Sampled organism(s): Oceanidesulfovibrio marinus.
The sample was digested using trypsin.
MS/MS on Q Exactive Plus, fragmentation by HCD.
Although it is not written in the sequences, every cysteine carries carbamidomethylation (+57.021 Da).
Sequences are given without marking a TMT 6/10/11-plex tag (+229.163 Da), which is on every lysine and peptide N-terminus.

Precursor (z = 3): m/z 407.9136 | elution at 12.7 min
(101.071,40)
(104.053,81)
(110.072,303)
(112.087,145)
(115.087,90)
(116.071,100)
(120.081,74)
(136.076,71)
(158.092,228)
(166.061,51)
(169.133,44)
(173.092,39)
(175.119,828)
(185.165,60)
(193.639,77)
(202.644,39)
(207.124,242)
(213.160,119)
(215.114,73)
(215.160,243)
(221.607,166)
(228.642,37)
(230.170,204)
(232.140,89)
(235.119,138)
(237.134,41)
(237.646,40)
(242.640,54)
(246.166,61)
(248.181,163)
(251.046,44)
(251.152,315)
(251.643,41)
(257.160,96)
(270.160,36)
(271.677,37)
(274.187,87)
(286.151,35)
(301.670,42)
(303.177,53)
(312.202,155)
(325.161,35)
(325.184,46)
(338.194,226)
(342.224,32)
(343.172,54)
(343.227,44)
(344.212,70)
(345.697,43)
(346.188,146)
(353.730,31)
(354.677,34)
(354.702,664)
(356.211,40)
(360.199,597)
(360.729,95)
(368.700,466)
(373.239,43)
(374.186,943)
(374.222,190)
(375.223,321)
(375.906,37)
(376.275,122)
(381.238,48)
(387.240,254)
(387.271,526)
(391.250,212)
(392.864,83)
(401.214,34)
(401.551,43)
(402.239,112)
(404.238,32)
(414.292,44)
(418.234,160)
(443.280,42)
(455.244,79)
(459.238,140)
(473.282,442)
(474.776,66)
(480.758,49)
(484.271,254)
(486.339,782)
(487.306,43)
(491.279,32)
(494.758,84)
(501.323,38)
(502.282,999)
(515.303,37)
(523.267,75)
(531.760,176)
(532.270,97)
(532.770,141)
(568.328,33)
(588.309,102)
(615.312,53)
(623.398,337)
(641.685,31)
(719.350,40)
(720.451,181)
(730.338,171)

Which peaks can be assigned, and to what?
502.282 b(3), 175.119 y(1), 486.339 y(4), 387.271 y(3), 368.700 b(5)++, 623.398 y(5), 110.072 imm H, 484.271 b(3)-H2O, 158.092 y(1)-NH3, 230.170 tag ion, 374.222 b(2), 720.451 y(6), 418.234 b(6)++, 312.202 y(5)++, 112.087 imm R-NH3, 402.239 precursor-NH3+++, 257.160 y(2)-NH3, 360.729 y(6)++, 274.187 y(2), 474.776 b(7)++, 101.071 imm Q, 356.211 b(2)-H2O, 515.303 b(8)-H2O++

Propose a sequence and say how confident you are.
1. GSQPHVIVR (firm)
Likely interfering peptide: RDMDIGAGR/3 at m/z 407.22, with 232.140 y(2), 303.177 y(3), 360.199 y(4), 473.282 y(5), 588.309 y(6), 719.350 y(7)